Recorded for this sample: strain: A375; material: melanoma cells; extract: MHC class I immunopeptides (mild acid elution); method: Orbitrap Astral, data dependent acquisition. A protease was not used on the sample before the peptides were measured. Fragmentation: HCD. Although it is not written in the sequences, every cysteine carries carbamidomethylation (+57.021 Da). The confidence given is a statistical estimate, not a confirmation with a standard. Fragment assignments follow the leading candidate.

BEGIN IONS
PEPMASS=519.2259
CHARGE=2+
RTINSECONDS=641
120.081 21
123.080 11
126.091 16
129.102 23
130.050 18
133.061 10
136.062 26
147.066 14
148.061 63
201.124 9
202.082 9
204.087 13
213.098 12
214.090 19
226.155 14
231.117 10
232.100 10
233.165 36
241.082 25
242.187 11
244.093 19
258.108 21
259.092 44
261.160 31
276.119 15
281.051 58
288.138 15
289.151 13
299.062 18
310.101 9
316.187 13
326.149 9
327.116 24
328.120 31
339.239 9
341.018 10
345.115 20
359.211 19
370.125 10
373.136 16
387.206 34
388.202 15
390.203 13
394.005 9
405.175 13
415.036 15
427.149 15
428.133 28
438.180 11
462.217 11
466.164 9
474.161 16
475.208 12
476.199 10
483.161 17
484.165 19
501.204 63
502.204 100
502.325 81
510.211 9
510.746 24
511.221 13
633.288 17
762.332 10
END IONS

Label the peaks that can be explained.
148.061: y1; 259.092: y2-NH3; 233.165: a2; 261.160: b2; 120.081: immonium F; 258.108: y2-H2O; 130.050: y1-H2O; 633.288: b5; 373.136: internal ENE; 276.119: y2; 390.203: b3; 762.332: b6

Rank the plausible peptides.
FIENEEQE (prob. 0.99)